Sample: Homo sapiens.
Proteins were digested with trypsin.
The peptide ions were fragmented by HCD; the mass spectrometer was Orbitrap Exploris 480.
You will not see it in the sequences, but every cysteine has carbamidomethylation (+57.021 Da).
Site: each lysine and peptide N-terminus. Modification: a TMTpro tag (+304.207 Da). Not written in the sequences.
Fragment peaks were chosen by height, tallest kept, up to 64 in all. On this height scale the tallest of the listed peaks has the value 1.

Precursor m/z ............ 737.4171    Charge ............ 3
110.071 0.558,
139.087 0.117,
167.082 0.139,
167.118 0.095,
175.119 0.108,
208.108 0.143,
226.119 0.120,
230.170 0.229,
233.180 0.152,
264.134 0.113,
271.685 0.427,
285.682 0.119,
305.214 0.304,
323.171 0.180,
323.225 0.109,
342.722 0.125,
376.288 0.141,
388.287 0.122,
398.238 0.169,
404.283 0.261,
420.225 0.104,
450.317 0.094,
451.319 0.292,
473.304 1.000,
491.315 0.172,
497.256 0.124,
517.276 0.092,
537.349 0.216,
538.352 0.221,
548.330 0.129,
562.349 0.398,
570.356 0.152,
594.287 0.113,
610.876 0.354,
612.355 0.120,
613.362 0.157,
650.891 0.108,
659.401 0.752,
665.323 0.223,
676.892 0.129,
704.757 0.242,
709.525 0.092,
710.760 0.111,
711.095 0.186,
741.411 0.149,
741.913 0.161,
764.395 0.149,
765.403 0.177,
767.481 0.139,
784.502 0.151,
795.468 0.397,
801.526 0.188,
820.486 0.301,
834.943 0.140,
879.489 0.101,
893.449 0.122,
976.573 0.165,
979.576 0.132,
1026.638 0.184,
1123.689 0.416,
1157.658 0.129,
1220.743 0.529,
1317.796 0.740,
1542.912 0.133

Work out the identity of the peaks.
451.319: y1+ +K
801.526: y4+ +PPR
1026.638: y6+ +PQ
1123.689: y7+ +P
562.349: y7++
1220.743: y8+ +P
610.876: y8++
1317.796: y9+ +P
659.401: y9++
1542.912: y11+ +PQ
820.486: y12++ +P
404.283: b1+ +V
893.449: b5+
784.502: y4-NH3+
650.891: y9-NH3++
473.304: b2-H3PO4+
570.356: b3-H3PO4+
795.468: b5-H3PO4+
376.288: a1+
704.757: p-H3PO4+++
226.119: PQ internal
323.171: PPQ internal
420.225: PPQP internal
517.276: PPQPP internal
305.214: cleaved tag

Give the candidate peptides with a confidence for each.
VS[+79.9663]PPQPPPPQPPRK (confident)